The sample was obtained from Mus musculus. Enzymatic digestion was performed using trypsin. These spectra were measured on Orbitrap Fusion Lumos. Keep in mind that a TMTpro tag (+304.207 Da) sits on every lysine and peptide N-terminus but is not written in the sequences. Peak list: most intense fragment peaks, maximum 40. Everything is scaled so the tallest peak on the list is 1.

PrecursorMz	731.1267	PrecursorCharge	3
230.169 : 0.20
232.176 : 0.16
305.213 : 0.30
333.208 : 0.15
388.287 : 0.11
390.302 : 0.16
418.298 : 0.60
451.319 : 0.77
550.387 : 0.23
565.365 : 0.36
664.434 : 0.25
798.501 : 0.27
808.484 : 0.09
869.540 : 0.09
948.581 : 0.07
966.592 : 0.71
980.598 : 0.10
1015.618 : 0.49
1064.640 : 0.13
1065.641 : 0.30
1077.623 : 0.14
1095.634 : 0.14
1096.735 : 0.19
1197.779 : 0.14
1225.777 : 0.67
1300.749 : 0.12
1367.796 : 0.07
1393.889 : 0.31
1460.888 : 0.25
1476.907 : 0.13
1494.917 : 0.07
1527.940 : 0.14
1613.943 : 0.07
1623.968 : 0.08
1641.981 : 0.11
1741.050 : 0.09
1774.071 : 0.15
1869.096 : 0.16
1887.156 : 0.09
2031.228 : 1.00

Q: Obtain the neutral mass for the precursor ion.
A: Neutral mass = 3 × (m/z − 1.00728) = 2190.358 Da.

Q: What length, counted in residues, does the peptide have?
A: Residue count: 11.

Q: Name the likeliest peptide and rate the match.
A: LFVKEPATFVK - high, 99%

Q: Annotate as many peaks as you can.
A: 451.32 = y1; 550.39 = y2; 798.50 = y4; 869.54 = y5; 966.59 = y6; 1095.63 = y7; 1527.94 = y8; 1774.07 = y10; 418.30 = b1; 565.37 = b2; 664.43 = b3; 1096.74 = b4; 1225.78 = b5; 1494.92 = b8; 1641.98 = b9; 1741.05 = b10; 948.58 = y6-H2O; 1077.62 = y7-H2O; 1476.91 = b8-H2O; 1623.97 = b9-H2O; 390.30 = a1; 1197.78 = a5; 808.48 = internal-FVKE; 305.21 = tag ion

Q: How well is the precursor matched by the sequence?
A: -0.7 ppm, based on a calculated m/z of 731.1272.

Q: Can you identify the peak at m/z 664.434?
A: Assignment for m/z 664.434: b3, i.e. the first 3 residues (LFV), charge 1+.